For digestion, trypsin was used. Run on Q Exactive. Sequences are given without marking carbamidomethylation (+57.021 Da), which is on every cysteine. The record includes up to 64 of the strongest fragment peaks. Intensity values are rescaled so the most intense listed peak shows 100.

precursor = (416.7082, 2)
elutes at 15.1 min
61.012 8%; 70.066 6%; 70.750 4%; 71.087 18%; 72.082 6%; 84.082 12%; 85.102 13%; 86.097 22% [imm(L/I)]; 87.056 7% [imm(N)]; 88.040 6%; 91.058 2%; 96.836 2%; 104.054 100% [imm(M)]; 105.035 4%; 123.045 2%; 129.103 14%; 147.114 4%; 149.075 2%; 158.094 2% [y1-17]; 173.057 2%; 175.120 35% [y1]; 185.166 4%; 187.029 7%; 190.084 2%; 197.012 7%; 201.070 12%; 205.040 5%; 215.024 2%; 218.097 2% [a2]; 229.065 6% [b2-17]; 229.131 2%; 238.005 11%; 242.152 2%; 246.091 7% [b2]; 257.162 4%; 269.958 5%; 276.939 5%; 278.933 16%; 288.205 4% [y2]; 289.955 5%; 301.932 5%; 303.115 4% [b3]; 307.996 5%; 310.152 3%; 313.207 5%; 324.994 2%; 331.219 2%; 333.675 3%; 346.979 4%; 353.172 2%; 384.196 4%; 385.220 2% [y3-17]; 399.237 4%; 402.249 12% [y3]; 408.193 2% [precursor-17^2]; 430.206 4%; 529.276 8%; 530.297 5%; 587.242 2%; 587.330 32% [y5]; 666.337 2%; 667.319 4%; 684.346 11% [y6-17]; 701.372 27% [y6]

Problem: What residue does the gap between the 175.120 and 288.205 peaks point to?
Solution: A residue mass of 113.084, that of leucine or isoleucine (L/I), matches the observed gap of 113.085.

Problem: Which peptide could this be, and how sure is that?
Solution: MNGQNIR
Confidence: almost certain
Other candidates: none close

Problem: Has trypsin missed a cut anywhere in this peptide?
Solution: No site was missed.

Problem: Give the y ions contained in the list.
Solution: y1, y2, y3, y5 and y6.

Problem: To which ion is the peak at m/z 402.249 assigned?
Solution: That peak, m/z 402.249, is y3: the last 3 residues (NIR), charge 1+.

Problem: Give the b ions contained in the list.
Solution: b2 and b3.